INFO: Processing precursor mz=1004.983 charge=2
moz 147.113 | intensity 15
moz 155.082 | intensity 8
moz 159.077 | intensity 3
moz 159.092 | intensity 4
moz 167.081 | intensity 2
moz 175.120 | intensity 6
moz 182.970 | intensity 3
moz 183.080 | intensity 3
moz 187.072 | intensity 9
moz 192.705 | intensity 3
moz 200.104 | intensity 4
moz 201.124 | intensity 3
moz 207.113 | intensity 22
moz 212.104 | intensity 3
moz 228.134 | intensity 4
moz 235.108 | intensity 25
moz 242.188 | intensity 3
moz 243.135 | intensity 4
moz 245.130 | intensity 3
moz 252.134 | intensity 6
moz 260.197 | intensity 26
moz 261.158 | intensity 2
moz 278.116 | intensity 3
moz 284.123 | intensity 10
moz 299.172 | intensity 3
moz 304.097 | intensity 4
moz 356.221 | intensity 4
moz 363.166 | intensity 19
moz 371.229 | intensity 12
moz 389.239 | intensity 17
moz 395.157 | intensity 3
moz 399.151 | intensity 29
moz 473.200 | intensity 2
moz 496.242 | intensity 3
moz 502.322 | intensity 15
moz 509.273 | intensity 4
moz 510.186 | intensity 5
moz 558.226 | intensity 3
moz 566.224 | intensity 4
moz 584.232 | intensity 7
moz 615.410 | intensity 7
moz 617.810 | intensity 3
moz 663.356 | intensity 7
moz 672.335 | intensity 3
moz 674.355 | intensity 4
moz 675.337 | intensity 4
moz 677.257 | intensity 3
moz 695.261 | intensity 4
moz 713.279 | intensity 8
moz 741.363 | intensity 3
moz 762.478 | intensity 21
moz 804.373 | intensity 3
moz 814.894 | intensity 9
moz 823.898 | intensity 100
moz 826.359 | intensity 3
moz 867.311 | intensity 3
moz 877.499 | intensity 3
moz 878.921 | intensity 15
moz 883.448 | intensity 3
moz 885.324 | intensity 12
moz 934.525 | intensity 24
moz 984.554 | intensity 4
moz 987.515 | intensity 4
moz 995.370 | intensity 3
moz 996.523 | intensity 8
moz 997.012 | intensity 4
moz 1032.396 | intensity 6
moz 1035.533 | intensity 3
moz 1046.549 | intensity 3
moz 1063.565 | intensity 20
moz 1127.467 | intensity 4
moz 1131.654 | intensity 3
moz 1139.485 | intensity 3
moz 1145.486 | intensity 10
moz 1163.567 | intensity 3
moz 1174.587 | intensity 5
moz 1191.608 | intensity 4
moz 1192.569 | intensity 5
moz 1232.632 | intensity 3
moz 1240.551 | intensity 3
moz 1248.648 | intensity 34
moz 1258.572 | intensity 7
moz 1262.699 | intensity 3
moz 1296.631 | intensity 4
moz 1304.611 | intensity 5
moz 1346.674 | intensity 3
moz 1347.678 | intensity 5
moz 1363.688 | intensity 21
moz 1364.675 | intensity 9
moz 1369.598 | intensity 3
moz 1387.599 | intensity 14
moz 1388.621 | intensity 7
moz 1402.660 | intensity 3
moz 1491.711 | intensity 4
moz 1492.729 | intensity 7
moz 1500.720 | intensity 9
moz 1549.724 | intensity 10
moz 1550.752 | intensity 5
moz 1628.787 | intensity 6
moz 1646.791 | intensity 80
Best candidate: YAQPGEDGQEGDFLLELK
Posterior probability: 99%
Modified residues: none; Formula: C89H133N21O32; Explained intensity: 68%; Backbone bonds with an ion: 15 of 17; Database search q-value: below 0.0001; Precursor neutral mass: 2007.951 Da
Peak assignments: [(147.113, "y1"), (155.082, "internal PG"), (159.077, "internal GE-CO"), (187.072, "internal GE"), (200.104, "internal AQ"), (207.113, "a2"), (235.108, "b2"), (242.188, "y2-H2O"), (243.135, "internal LE"), (260.197, "y2"), (261.158, "internal FL"), (284.123, "internal PGE"), (356.221, "internal LLE"), (363.166, "b3"), (371.229, "y3-H2O"), (389.239, "y3"), (399.151, "internal PGED"), (502.322, "y4"), (584.232, "internal PGEDGQ"), (615.410, "y5"), (762.478, "y6"), (814.894, "y15-H2O^2+"), (823.898, "y15^2+"), (877.499, "y7"), (878.921, "y16-H2O^2+"), (934.525, "y8"), (1046.549, "y9-NH3"), (1063.565, "y9"), (1174.587, "y10-NH3"), (1248.648, "y11"), (1363.688, "y12"), (1492.729, "y13"), (1549.724, "y14"), (1628.787, "y15-H2O"), (1646.791, "y15")]

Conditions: The sample derives from Maribacter sp. MAR_2009_72. Sample details: strain: MAR_2009_72 (DSM 29384); material: cells; medium: HaHa_100V with 0.3 g/L casamino acids; treatment: galactose; dose: 2 g/L; time: harvest at OD600 0.25. Digestion enzyme: trypsin. The measurements used Q Exactive HF as the mass spectrometer and HCD for fragmentation.